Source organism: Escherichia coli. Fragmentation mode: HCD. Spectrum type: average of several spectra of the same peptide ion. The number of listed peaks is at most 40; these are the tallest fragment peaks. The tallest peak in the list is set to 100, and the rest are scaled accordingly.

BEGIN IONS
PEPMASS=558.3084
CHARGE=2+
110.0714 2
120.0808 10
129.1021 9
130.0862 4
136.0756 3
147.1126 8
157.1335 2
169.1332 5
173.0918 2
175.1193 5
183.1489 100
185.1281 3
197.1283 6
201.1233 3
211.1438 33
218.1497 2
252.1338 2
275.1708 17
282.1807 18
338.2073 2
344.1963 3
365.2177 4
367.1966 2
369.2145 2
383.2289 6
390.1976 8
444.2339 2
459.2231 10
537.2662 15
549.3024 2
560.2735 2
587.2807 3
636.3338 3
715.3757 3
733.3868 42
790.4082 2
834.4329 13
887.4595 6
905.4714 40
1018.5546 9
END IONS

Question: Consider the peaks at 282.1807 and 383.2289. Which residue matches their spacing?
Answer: Measured gap 101.0482 versus residue mass 101.0477: a match to threonine (T).

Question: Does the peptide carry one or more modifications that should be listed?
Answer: Modifications to report: none.

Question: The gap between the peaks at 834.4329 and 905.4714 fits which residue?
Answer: The match is alanine (A): gap 71.0385, residue mass 71.0371.

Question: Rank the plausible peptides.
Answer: PIATPVFDGAK
Certainty: 0.99

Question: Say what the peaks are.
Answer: 120.0808: F immonium; 129.1021: y_1-18; 130.0862: y_1-17; 147.1126: y_1; 157.1335: int. IA-28; 169.1332: int. PV-28; 173.0918: int. AT; 183.1489: a_2; 185.1281: int. IA; 197.1283: int. PV; 201.1233: y_2-17; 211.1438: b_2; 218.1497: y_2; 275.1708: y_3; 282.1807: b_3; 344.1963: int. PVF; 365.2177: b_4-18; 367.1966: y_7^2; 369.2145: int. ATPV; 383.2289: b_4; 390.1976: y_4; 444.2339: y_9-18^2; 459.2231: int. PVFD; 537.2662: y_5; 549.3024: p-18^2; 587.2807: int. PVFDGA; 636.3338: y_6; 715.3757: y_7-18; 733.3868: y_7; 834.4329: y_8; 887.4595: y_9-18; 905.4714: y_9; 1018.5546: y_10

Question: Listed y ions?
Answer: y1, y2, y3, y4, y5, y6, y7, y8, y9 and y10.

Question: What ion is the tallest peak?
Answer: The peak at m/z 183.1489 is the ion a_2, which here means the first 2 residues (PI), charge 1+, minus CO.

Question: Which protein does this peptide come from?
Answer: DNA-directed RNA polymerase subunit beta (rpoB, P0A8V2), residues 1181 to 1191.